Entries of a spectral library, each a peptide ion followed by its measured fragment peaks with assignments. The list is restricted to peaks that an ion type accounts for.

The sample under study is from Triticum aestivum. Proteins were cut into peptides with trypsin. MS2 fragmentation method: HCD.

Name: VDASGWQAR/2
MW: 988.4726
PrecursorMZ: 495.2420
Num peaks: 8
158.093 18 y1-NH3
175.119 90 y1
187.109 61 a2
215.103 93 b2
617.315 58 y5
704.350 79 y6
775.388 100 y7
890.414 81 y8
How sure: 0.99

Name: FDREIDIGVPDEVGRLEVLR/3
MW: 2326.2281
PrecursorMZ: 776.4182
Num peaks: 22
120.081 100 immonium F
175.120 72 y1
387.273 13 y3
471.300 28 y8 2+
535.821 83 y9 2+
633.349 13 y11-NH3 2+
641.860 22 y11 2+
689.055 51 y18 3+
719.905 22 y13 2+
825.493 17 y7-NH3
833.963 19 y15 2+
890.503 13 y16 2+
946.469 36 b8
955.027 14 y17 2+
955.532 19 y17 2+ 13C
970.991 17 b17 2+
1017.540 15 a9
1020.531 12 b18 2+
1045.533 30 b9
1077.079 13 b19 2+
1257.617 32 b11
1265.689 25 y11-NH3
How sure: 0.99

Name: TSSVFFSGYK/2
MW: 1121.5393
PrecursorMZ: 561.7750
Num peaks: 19
120.081 100 immonium F
129.103 100 y1-H2O
130.087 33 y1-NH3
136.076 73 immonium Y
147.113 58 y1
159.112 32 internal-SV-CO
161.092 81 a2
171.077 28 b2-H2O
187.108 14 internal-SV
189.087 38 b2
258.108 35 b3-H2O
295.146 13 internal-FF
310.179 18 y2
367.198 27 y3
454.231 45 y4
601.299 47 y5
748.364 87 y6
847.439 23 y7
934.469 45 y8
How sure: 0.99